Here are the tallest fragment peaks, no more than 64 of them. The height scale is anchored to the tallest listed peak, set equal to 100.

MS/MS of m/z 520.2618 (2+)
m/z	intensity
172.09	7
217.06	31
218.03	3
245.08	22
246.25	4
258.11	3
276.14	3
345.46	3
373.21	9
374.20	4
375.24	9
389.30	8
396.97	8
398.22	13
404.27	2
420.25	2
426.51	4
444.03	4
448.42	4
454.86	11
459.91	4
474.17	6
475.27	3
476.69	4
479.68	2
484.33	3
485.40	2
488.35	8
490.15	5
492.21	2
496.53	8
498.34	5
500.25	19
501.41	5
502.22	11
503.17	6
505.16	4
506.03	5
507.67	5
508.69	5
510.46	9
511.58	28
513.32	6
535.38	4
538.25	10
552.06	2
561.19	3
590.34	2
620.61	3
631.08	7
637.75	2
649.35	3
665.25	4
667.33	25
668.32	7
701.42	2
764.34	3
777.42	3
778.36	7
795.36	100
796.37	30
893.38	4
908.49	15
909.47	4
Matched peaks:
- 276.14: y2 +EK
- 375.24: y3 +V
- 538.25: y4 +Y
- 667.33: y5 +E
- 795.36: y6 +Q
- 398.22: y6²⁺
- 908.49: y7 +L
- 454.86: y7²⁺
- 245.08: b2 +ML
- 373.21: b3 +Q
- 502.22: b4 +E
- 665.25: b5 +Y
- 764.34: b6 +V
- 893.38: b7 +E
- 258.11: y2-H2O
- 649.35: y5-H2O
- 777.42: y6-H2O
- 778.36: y6-NH3
- 217.06: a2
- 511.58: p-H2O²⁺
- 668.32: y5+i
- 796.37: y6+i
- 909.47: y7+i
Assignment: MLQEYVEK (confidence 99%)
Modified residues: none | Molecular formula: C46H74N10O15S | Theoretical neutral mass: 1038.5056 Da | Precursor mass error: +3.3 ppm | Explained intensity: 65% | Bond coverage: 7 of 7 | Protein's organism: Acidithiobacillus caldus | Residues the ladder does not order: none

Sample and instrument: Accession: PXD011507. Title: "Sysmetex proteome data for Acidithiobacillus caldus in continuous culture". Sample: Acidithiobacillus caldus. Acetone-precipitated proteins dissolved in urea/thiourea, reduced with DTT, alkylated with iodoacetamide, digested with LysC then trypsin, desalted on STAGE tips; nano-LC with a 180 min gradient, Orbitrap MS/MS, positive mode, data-dependent acquisition. Conditions of this sample: strain: DSM 8584; genome: GCF_000175575.2; setting: axenic continuous culture, 38 °C; medium: Mackintosh basal salt medium with 5 mM potassium tetrathionate, pH 2.0. Peptides were produced with trypsin as the protease. Fragment spectra were generated by CID and measured on LTQ Orbitrap Elite. MS2 resolution: low (0.5 m/z tolerance).